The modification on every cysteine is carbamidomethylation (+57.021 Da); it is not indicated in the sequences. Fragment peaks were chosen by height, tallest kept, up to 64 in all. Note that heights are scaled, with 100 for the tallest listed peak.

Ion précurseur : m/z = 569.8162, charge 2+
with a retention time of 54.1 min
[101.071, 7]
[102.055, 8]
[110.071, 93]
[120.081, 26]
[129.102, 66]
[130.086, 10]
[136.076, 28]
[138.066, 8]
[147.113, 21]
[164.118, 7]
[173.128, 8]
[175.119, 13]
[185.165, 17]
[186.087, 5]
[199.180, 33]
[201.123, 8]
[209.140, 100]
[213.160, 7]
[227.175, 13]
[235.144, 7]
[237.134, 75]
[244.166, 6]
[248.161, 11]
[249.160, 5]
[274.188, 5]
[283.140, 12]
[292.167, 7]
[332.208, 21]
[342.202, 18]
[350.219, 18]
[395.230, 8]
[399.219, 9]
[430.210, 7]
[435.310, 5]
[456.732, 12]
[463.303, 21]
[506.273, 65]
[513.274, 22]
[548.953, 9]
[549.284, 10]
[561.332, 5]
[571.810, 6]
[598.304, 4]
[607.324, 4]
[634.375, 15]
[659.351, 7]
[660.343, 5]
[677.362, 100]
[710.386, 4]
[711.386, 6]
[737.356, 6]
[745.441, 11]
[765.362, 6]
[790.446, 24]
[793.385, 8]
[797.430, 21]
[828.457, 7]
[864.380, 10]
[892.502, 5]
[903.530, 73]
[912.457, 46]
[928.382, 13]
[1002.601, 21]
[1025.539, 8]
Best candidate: ILDYKPSFR
Probability: 99%
Modifications: none
Precursor error: -0.3 ppm
Cleavages seen: 5 of 8
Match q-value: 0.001
Order not fixed by the main ion series: Y4-K5, P6-F8
Peaks accounted for:
  120.08 imm. F
  136.08 imm. Y
  175.12 y1
  199.18 a2
  227.18 b2
  342.20 b3
  399.22 y6^2+
  456.73 y7^2+
  506.27 y4
  513.27 y8^2+
  797.43 y6
  912.46 y7
  1025.54 y8

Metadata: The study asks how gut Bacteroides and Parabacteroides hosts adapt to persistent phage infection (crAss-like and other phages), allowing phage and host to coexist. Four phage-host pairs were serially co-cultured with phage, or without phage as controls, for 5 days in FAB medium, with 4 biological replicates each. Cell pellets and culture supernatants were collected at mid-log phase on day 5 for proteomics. Proteins were subjected to digestion with trypsin. Spectra were recorded on Orbitrap Exploris 480 using HCD fragmentation.